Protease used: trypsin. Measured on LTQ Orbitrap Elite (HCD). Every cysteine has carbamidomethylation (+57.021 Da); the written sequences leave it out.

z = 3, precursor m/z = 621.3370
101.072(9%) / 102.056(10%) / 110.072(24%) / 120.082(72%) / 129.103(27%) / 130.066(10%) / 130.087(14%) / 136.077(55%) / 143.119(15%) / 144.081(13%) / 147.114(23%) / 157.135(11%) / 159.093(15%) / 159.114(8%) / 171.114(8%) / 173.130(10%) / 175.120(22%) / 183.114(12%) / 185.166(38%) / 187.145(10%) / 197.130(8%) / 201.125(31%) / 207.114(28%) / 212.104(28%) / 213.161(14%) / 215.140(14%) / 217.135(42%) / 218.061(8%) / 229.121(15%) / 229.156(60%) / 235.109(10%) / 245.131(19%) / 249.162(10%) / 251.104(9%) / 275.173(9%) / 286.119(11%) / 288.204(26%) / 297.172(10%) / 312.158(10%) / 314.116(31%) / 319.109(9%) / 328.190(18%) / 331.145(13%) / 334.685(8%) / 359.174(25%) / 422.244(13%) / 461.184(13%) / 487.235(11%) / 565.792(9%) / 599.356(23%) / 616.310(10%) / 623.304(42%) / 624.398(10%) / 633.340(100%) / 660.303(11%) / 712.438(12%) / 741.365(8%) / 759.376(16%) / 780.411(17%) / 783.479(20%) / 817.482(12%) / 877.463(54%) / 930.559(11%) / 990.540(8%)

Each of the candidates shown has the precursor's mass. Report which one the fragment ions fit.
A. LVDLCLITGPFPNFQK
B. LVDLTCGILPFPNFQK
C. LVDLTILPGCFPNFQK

Answer: B
Matched ions (b and y): 8 for A, 10 for B and 7 for C.

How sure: firm
Fragment annotation: 101.072 = imm(Q); 120.082 = imm(F); 129.103 = y1-H2O; 130.087 = y1-NH3; 147.114 = y1; 185.166 = a2; 213.161 = b2; 275.173 = y2; 319.109 = internal TCG; 328.190 = b3; 331.145 = internal CGI; 359.174 = internal FPN; 422.244 = y3; 487.235 = internal PNFQ; 616.310 = y5-NH3; 633.340 = y5; 741.365 = b7-H2O; 759.376 = b7; 780.411 = y6; 877.463 = y7; 990.540 = y8